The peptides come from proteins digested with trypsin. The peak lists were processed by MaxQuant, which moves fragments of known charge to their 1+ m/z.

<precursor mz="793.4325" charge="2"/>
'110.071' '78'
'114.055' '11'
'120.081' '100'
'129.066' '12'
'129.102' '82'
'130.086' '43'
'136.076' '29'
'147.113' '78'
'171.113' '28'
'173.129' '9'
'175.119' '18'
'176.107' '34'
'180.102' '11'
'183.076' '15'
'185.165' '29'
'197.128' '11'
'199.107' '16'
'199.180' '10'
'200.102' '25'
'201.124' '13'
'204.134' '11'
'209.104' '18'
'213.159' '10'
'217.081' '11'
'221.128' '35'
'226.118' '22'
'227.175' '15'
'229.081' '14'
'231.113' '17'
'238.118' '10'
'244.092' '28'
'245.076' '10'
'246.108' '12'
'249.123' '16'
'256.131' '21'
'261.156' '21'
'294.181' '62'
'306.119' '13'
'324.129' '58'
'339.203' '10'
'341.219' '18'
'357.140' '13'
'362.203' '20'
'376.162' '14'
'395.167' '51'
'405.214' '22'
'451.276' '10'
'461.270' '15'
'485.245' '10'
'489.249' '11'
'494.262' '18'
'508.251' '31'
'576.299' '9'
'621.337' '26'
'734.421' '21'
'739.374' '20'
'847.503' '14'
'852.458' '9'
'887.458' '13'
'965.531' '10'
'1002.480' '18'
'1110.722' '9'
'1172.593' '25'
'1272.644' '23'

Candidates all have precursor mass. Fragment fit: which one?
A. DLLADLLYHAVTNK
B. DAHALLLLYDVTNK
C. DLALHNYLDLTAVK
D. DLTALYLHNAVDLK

Option: B; peptide: DAHALLLLYDVTNK.

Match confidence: 99%
Ions assigned:
129.102	y1-H2O+
110.071	immonium H
147.113	y1+
324.129	b3+
395.167	b4+
130.086	y1-NH3+
508.251	b5+
136.076	immonium Y
621.337	b6+
734.421	b7+
261.156	y2+
362.203	y3+
461.270	y4+
847.503	b8+
306.119	b3-H2O+
965.531	y8+
576.299	y5+